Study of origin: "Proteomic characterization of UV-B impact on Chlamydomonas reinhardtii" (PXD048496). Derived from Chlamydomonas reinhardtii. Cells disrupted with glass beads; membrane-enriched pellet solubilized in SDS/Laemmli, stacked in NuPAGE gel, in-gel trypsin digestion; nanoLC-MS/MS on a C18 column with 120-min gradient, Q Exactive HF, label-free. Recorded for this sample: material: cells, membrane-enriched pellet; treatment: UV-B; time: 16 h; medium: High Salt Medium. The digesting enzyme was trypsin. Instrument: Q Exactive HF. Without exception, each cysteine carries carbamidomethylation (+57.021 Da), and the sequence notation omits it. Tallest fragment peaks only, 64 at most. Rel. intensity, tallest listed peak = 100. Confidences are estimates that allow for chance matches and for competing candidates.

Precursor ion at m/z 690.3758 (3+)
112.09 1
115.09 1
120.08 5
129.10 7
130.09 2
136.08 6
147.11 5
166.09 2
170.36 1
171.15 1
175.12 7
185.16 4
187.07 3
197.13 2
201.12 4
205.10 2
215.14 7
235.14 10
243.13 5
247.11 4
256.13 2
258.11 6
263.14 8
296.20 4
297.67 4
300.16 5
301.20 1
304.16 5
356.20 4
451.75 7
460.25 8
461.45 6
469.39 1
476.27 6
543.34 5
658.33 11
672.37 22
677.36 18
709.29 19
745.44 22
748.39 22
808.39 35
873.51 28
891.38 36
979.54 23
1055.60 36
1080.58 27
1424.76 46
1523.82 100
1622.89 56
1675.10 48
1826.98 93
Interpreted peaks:
ion	m/z
y14	1523.82
y17	1826.98
y15	1622.89
y13	1424.76
y9-17	1080.58
y12^2+	677.36
a2	215.14
y1	175.12
internal EQ	258.11
b3	300.16
immonium F	120.08
internal GFV	304.16
b2	243.13
internal EG	187.07
internal GF	205.10
immonium R-17	112.09
Proposed peptides:
#1 LEGFVVAAGQPLGEQELRR [0.90]
Modified residues: none; Chemical formula: C91H149N27O28; Matched intensity: 48%; Neutral mass: 2068.106 Da; Order not fixed by the main ion series: L1-E2, A8-R18